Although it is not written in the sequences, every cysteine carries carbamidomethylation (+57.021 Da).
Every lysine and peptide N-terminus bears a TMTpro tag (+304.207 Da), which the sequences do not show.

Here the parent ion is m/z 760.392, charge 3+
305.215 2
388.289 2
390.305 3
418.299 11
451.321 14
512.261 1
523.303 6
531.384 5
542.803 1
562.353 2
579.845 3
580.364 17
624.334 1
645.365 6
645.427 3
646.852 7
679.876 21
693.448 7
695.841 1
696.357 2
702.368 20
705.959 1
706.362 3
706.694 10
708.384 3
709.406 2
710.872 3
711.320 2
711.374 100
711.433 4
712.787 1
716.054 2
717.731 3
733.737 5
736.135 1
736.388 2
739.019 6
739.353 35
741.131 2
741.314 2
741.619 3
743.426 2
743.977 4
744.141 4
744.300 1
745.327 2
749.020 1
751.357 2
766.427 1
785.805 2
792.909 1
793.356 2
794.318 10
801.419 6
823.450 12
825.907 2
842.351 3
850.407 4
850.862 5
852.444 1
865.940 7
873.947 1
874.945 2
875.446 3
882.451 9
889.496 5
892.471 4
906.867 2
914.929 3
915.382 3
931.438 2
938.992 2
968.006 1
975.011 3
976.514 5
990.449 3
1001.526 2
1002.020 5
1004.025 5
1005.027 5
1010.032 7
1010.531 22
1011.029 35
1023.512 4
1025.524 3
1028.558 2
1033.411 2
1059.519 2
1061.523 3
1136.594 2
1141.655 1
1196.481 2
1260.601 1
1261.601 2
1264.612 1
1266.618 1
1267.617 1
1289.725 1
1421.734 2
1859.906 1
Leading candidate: IINDERIMS[Phospho]GGEEK
Certainty: 0.99
PTMs: phosphorylation on S9 | Calculated monoisotopic mass: 2278.1525 Da | Explained intensity: 50% | Backbone bonds with an ion: 12 of 13 | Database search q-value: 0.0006 | Taxon: Plasmodium falciparum
Peak labels: 451.321 -> y1, 580.364 -> y2, 709.406 -> y3, 766.427 -> y4, 823.450 -> y5, 990.449 -> y6, 695.841 -> y9^2, 931.438 -> y13^2, 418.299 -> b1, 531.384 -> b2, 645.427 -> b3, 889.496 -> b5, 523.303 -> b6^2, 579.845 -> b7^2, 1289.725 -> b8, 645.365 -> b8^2, 850.407 -> b12^2, 914.929 -> b13^2, 562.353 -> y2-H2O, 892.471 -> y6-H3PO4, 1023.512 -> y7-H3PO4, 512.261 -> y7-H3PO4^2, 1136.594 -> y8-H3PO4, 646.852 -> y9-H3PO4^2, 1421.734 -> y10-H3PO4, 711.374 -> y10-H3PO4^2, 751.357 -> y10-H2O^2, 825.907 -> y12-H3PO4^2, 882.451 -> y13-H3PO4^2, 743.426 -> b4-NH3, 1141.655 -> b7-NH3, 679.876 -> b9-H3PO4^2, 708.384 -> b10-H3PO4^2, 801.419 -> b12-H3PO4^2, 865.940 -> b13-H3PO4^2, 390.305 -> a1, 305.215 -> tag ion

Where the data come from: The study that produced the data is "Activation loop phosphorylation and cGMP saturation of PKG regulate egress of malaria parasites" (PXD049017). Sampled organism(s): Plasmodium falciparum 3D7. Conditions of this sample: strain: 3D7; material: schizonts; treatment: compound 2 for 2 h then washout for 15 min; extract: phosphopeptides (SMOAC TiO2 and Fe-NTA), high pH reversed-phase fraction; tmt mix: PKG-GFP control, pkg T695A and pkg T695E lines (rapamycin treated), 3 biological x 2 technical replicates; fraction: 4. The enzyme used for digestion was trypsin. Acquired on Orbitrap Eclipse with CID.